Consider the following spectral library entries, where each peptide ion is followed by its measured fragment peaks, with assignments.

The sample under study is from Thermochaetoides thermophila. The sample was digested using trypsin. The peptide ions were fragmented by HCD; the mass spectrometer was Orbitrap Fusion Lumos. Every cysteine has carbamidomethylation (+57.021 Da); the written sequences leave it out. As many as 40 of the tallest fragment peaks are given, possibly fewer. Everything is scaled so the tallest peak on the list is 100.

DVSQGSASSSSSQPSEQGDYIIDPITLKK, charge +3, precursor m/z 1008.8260
181.060 7
187.107 53 a(2)
198.087 8 SQ-H2O internal
215.102 39 b(2)
216.098 22 SQ internal
273.119 11 SQG internal
275.207 8 y(2)
296.124 8 PSE-H2O internal
303.130 7 SSQ internal
314.134 8 PSE internal
388.291 9 y(3)
412.180 6 b(4)-H2O
442.193 12 QPSE internal
469.206 7 b(5)-H2O
489.339 12 y(4)
553.371 7 PITLK internal
556.237 8 b(6)-H2O
614.241 16 PSEQGD internal
627.275 7 b(7)-H2O
699.476 100 y(6)
779.319 6
814.502 24 y(7)
890.392 8
900.478 6 y(16)-NH3^2+
908.988 35 y(16)^2+
927.588 34 y(8)
964.505 8 y(17)-NH3^2+
1040.669 11 y(9)
1118.502 15
1147.078 9 y(21)^2+
1190.608 6
1191.099 12
1203.732 16 y(10)
1226.110 8 y(23)^2+
1298.137 12 y(25)^2+
1375.779 23 y(12)
1406.181 6
1503.841 6 y(13)
1719.896 9
1816.963 26 y(16)
Est. probability: 0.99

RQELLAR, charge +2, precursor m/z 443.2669
221.103 5
226.118 3
229.129 17 y(2)-NH3
246.156 4 y(2)
249.098 5
264.365 3
267.108 3
355.162 3
359.240 8 y(3)
397.183 5 b(3)-NH3
402.230 3
409.997 3
413.743 6
414.209 16 b(3)
434.262 5 parent-H2O^2+
434.753 100 parent-NH3^2+
472.324 20 y(4)
486.102 3
510.267 7 b(4)-NH3
527.294 18 b(4)
555.361 7
601.367 15 y(5)
612.384 9 a(5)
619.355 3
623.351 9 b(5)-NH3
636.300 3
640.378 33 b(5)
666.391 3
679.483 3
683.420 19 a(6)
694.389 4 b(6)-NH3
711.414 38 b(6)
712.408 11
729.425 33 y(6)
739.405 3
826.479 21
Est. probability: 0.99

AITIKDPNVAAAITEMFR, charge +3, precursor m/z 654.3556
185.128 33 b(2)
187.144 8 IT-CO internal
187.761 6
190.741 6
212.102 7 PN internal
215.138 7 IT internal
224.321 6
245.079 6
245.879 7
268.166 8 b(3)-H2O
286.175 14 b(3)
299.210 8
458.259 10 TIKD internal
476.776 32 b(9)^2+
509.099 7
512.295 28 b(10)^2+
547.814 9 b(11)^2+
554.293 8
568.394 7
582.270 27 y(4)
625.332 12
642.381 11 b(6)
669.358 10
683.317 100 y(5)
768.424 10
796.401 72 y(6)
839.457 8
853.477 84 b(8)
867.438 63 y(7)
938.475 77 y(8)
952.547 19 b(9)
1009.512 40 y(9)
1165.662 9 b(12)
1319.672 18 y(12)
1358.228 9
1435.694 11
1599.476 9
1817.877 8
Est. probability: 0.99

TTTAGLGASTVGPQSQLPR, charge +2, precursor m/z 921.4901
185.092 13 b(2)-H2O
203.102 5 b(2)
230.113 8 TAG internal
268.129 6
272.171 26 y(2)
286.139 13 b(3)-H2O
315.202 5
325.187 5
343.198 4 TAGL internal
357.177 5 b(4)-H2O
382.209 4 VGPQ internal
385.256 7 y(3)
396.188 6
414.198 11 b(5)-H2O
426.235 4 SQLP internal
432.209 6 b(5)
453.245 4
483.257 5
509.271 11
527.283 7 b(6)-H2O
545.292 4 b(6)
566.292 6
584.304 5 b(7)-H2O
600.346 9 y(5)
611.313 5
637.330 6
655.342 7 b(8)-H2O
822.376 5
825.457 30 y(7)
882.479 100 y(8)
981.547 34 y(9)
1078.529 10
1082.595 29 y(10)
1169.626 57 y(11)
1240.663 26 y(12)
1280.664 6 y(13)-NH3
1297.685 87 y(13)
1410.770 12 y(14)
1467.790 23 y(15)
1468.792 23 y(15) isotope
Est. probability: 0.99